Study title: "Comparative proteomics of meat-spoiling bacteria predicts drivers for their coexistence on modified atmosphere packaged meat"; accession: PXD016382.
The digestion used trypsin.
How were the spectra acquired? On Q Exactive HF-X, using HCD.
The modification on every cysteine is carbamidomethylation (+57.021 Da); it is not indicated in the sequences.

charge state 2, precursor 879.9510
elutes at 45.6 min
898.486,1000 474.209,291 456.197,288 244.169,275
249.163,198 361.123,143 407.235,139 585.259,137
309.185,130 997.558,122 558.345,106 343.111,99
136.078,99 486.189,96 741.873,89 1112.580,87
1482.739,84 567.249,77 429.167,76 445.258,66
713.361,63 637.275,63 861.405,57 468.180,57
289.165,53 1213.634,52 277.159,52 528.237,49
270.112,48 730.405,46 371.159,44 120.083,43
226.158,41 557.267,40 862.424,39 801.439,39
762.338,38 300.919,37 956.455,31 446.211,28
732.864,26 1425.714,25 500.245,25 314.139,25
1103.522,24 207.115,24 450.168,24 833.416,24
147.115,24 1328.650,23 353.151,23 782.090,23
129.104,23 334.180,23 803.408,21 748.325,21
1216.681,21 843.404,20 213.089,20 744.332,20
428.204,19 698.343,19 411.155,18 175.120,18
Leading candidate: YIGPDTDVPAGDIGVGGR
Estimated confidence: 99%
Mods: none; Formula: C76H119N21O27; Theoretical neutral mass: 1757.8584 Da; Precursor error: +16.5 ppm; Share of listed intensity explained: 52%; Backbone bonds with an ion: 12 of 17; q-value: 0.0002
Ion assignments:
mz,ion
136.08,imm. Y
175.12,y1
213.09,int. PD
249.16,a2
270.11,int. GPD
277.16,b2
289.17,y3
314.14,int. PDT
334.18,b3
371.16,int. GPDT
429.17,int. PDTD
445.26,y5
528.24,int. PDTDV
558.35,y6
713.36,y15^2+
732.86,y16-18^2+
741.87,y16^2+
744.33,b7-18
762.34,b7
801.44,y9
833.42,a8
843.40,b8-18
861.41,b8
898.49,y10
997.56,y11
1112.58,y12
1213.63,y13
1328.65,y14
1425.71,y15
1482.74,y16